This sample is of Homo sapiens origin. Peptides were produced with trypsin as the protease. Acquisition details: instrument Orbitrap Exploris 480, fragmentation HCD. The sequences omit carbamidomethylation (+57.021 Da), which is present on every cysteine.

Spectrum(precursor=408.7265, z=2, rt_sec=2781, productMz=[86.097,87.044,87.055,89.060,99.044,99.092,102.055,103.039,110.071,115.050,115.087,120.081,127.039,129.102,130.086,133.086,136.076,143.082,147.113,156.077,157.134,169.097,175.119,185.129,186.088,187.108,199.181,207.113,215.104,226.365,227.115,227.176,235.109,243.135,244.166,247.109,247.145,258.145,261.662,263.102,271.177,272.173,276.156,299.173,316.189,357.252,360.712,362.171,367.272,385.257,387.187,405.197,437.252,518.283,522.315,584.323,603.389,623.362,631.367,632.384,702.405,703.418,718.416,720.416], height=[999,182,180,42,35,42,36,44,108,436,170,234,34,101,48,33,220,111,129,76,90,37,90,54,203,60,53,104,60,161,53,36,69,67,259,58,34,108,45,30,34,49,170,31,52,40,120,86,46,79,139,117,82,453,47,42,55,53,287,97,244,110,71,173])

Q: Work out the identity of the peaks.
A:
147.113 → y(1) +K
276.156 → y(2) +E
405.197 → y(3) +E
518.283 → y(4) +L
631.367 → y(5) +I
316.189 → y(5)(2+)
702.405 → y(6) +A
115.050 → b(1) +[Carbamyl]-A
186.088 → b(2) +A
299.173 → b(3) +I
129.102 → y(1)-H2O
130.086 → y(1)-NH3
258.145 → y(2)-H2O
387.187 → y(3)-H2O
87.055 → a(1)
271.177 → a(3)
157.134 → int. AI-CO
185.129 → int. AI
199.181 → int. IL-CO
227.176 → int. IL
243.135 → int. LE
86.097 → immonium L/I
102.055 → immonium E

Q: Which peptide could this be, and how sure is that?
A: [Carbamyl]-AAILEEK, 90%

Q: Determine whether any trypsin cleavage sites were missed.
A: The peptide contains none.

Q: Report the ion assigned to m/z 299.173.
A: At m/z 299.173: b(3), corresponding to the first 3 residues (AAI), charge 1+.

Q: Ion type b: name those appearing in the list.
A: b1, b2 and b3.